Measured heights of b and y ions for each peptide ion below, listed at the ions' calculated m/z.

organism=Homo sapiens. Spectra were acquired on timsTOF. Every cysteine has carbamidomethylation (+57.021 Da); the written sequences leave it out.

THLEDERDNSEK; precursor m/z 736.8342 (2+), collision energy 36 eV
352.1979 -- 69 [b3]
363.1874 -- 37 [y3]
477.2303 -- 17 [y4]
725.3101 -- 47 [b6]
748.3584 -- 24 [y6]
877.4010 -- 44 [y7]
881.4112 -- 100 [b7]
992.4279 -- 45 [y8]
1110.4811 -- 10 [b9]
1121.4706 -- 38 [y9]
1234.5546 -- 45 [y10]

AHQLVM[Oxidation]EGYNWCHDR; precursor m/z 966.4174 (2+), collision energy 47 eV
337.1619 -- 100 [b3]
450.2459 -- 74 [b4]
549.3143 -- 80 [b5]
696.3497 -- 14 [b6]
773.3148 -- 61 [y5]
825.3923 -- 65 [b7]
882.4138 -- 99 [b8]
887.3577 -- 99 [y6]
1236.4851 -- 39 [y9]
1482.5889 -- 68 [y11]

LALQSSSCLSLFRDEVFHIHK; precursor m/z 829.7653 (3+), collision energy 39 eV
284.1717 -- 69 [y2]
298.2125 -- 100 [b3]
341.1952 -- 58 [y5^2]
390.7294 -- 56 [y6^2]
397.2558 -- 68 [y3]
426.2711 -- 28 [b4]
513.3031 -- 34 [b5]
534.3147 -- 46 [y4]
600.3351 -- 46 [b6]
681.3831 -- 21 [y5]
720.8910 -- 72 [y11^2]
764.4070 -- 66 [y12^2]
780.4515 -- 29 [y6]
847.3978 -- 78 [b8]
900.9644 -- 56 [y14^2]
944.4803 -- 55 [y15^2]
987.9963 -- 47 [y16^2]
1031.5123 -- 98 [y17^2]
1047.5139 -- 59 [b10]
1095.5416 -- 66 [y18^2]
1102.5620 -- 46 [b19^2]
1152.0837 -- 27 [y19^2]
1187.6023 -- 47 [y20^2]

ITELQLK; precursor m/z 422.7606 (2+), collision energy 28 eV
215.1390 -- 41 [b2]
260.1969 -- 24 [y2]
344.1816 -- 50 [b3]
388.2554 -- 28 [y3]
501.3395 -- 35 [y4]
585.3243 -- 44 [b5]
630.3821 -- 9 [y5]
731.4298 -- 100 [y6]

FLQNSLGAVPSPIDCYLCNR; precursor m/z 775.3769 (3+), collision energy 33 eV
289.1619 -- 48 [y2]
449.1925 -- 69 [y3]
503.2613 -- 75 [b4]
562.2766 -- 44 [y4]
697.8132 -- 100 [y11^2]
725.3399 -- 50 [y5]
760.3988 -- 24 [b7]
831.4359 -- 85 [b8]
1000.3975 -- 37 [y7]
1113.4816 -- 52 [y8]
1114.5891 -- 51 [b11]
1210.5343 -- 54 [y9]
1394.6191 -- 60 [y11]

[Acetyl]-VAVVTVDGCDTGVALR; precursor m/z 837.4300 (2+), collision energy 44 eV
312.1918 -- 46 [b3]
411.2602 -- 100 [b4]
611.3763 -- 27 [b6]
726.4033 -- 22 [b7]
948.4567 -- 41 [y9]
1063.4836 -- 19 [y10]
1216.5514 -- 4 [b12]
1263.5997 -- 32 [y12]
1362.6682 -- 24 [y13]

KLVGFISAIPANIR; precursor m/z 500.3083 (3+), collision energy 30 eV
402.2459 -- 100 [y3]
570.3358 -- 46 [y5]
745.4607 -- 85 [b7]
754.4570 -- 41 [y7]
841.4890 -- 33 [y8]

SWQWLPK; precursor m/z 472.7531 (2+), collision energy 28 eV
244.1656 -- 67 [y2]
274.1186 -- 79 [b2]
357.2496 -- 46 [y3]
543.3289 -- 62 [y4]
588.2565 -- 100 [b4]
671.3875 -- 53 [y5]
701.3406 -- 60 [b5]

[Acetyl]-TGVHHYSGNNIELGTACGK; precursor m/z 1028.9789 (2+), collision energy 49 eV
364.1649 -- 43 [y3]
435.2020 -- 63 [y4]
536.2497 -- 49 [y5]
593.2712 -- 59 [y6]
706.3552 -- 100 [y7]
824.3686 -- 19 [b7]
835.3978 -- 23 [y8]
948.4819 -- 54 [y9]
1176.5677 -- 18 [y11]
1222.5599 -- 30 [b11]
1233.5892 -- 66 [y12]
1320.6212 -- 61 [y13]
1620.7435 -- 26 [y15]

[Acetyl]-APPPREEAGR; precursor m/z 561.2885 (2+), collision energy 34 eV
303.1775 -- 32 [y3]
432.2201 -- 45 [y4]
561.2627 -- 11 [y5]
561.3143 -- 36 [b5]
690.3569 -- 60 [b6]
717.3638 -- 32 [y6]
819.3995 -- 100 [b7]
1008.5221 -- 17 [y9]

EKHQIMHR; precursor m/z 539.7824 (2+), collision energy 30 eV
258.1448 -- 53 [b2]
312.1779 -- 33 [y2]
395.2037 -- 58 [b3]
443.2184 -- 44 [y3]
523.2623 -- 7 [b4]
556.3024 -- 100 [y4]
636.3464 -- 48 [b5]
684.3610 -- 85 [y5]
821.4199 -- 62 [y6]
904.4458 -- 44 [b7]

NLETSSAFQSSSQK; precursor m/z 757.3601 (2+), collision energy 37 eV
357.1768 -- 100 [b3]
458.2245 -- 66 [b4]
536.2675 -- 76 [y5]
664.3260 -- 41 [y6]
811.3945 -- 14 [y7]
882.4316 -- 28 [y8]
969.4636 -- 61 [y9]
1056.4956 -- 15 [y10]
1065.4847 -- 16 [b10]
1157.5433 -- 40 [y11]
1286.5859 -- 73 [y12]

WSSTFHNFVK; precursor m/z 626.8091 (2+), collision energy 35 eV
507.2926 -- 33 [y4]
609.2667 -- 100 [b5]
644.3515 -- 68 [y5]
791.4199 -- 7 [y6]
860.3686 -- 24 [b7]
892.4676 -- 14 [y7]
979.4996 -- 43 [y8]
1066.5316 -- 14 [y9]